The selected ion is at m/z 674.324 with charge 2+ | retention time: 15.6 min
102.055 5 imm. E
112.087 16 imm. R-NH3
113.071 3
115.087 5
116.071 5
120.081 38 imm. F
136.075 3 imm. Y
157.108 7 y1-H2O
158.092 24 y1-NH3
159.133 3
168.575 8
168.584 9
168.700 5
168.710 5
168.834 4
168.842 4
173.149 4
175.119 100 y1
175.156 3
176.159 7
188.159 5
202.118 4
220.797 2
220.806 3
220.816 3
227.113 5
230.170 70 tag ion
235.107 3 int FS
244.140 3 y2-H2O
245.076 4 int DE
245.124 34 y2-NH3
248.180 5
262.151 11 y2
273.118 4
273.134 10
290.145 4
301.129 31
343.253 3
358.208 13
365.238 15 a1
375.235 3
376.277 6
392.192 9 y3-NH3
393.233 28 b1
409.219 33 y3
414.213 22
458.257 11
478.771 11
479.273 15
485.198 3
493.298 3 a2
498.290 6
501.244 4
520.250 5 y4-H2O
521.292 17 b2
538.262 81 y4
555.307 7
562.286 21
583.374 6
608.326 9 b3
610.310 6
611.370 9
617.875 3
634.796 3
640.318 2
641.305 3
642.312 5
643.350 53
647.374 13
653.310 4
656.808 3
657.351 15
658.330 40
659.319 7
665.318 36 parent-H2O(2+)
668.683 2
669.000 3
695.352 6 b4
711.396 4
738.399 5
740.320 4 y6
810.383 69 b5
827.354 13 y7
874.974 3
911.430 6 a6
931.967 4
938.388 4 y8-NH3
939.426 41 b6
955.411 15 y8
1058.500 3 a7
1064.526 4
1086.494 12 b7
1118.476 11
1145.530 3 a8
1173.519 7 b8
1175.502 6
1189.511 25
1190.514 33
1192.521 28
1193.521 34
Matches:
1) (tmt)-YQSSDEFSR: 0.99
Theoretical neutral mass: 1346.6305 Da | Intensity explained: 55% | Backbone bonds with an ion: 8 of 8 | Protein: N-acetylmuramoyl-L-alanine amidase (DQK91_03325, A0A6P1ZKT7) | Protein's organism: Oceanidesulfovibrio marinus | Neutral mass: 1346.633 Da

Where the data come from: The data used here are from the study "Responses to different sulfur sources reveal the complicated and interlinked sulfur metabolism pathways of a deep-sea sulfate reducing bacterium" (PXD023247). Sample species: Oceanidesulfovibrio marinus. Experimental condition: run type: fraction series; strain: CS1; material: cells. The proteins had been digested by trypsin. For these measurements the instrument was Q Exactive Plus and fragmentation was done by HCD.